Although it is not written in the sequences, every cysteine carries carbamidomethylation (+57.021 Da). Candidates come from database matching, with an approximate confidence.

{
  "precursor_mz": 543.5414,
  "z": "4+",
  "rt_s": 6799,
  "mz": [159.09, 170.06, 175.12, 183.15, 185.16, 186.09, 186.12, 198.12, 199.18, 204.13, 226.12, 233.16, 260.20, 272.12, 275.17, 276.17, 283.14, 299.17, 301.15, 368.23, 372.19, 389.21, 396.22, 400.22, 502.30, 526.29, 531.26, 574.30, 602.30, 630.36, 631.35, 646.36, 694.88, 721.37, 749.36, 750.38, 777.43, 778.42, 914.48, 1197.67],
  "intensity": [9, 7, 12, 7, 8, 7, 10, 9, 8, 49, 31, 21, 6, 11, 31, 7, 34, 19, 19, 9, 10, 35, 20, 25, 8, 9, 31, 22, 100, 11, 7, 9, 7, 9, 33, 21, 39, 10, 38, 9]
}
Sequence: KGDVMAFPQGLLHFQINAGK, very strong, 99%
Theoretical neutral mass: 2170.1357 Da; Precursor error: +0.4 ppm; Share of listed intensity explained: 79%
Ions assigned: 204.13 (y2), 275.17 (y3), 389.21 (y4), 502.30 (y5), 630.36 (y6), 777.43 (y7), 914.48 (y8), 1197.67 (y11), 186.12 (b2), 301.15 (b3), 400.22 (b4), 531.26 (b5), 602.30 (b6), 749.36 (b7), 372.19 (y4-NH3), 283.14 (b3-H2O), 574.30 (a6), 721.37 (a7), 186.09 (internal QG), 198.12 (internal PQ-CO), 226.12 (internal PQ), 272.12 (internal GDV), 299.17 (internal QGL), 396.22 (internal PQGL)

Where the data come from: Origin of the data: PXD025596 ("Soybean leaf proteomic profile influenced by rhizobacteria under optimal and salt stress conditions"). Sample species: Glycine max. Sample details: material: leaf; setting: growth chamber, vermiculite; time: 28 days after planting. Proteins were proteolysed with trypsin. Instrument: Q Exactive HF.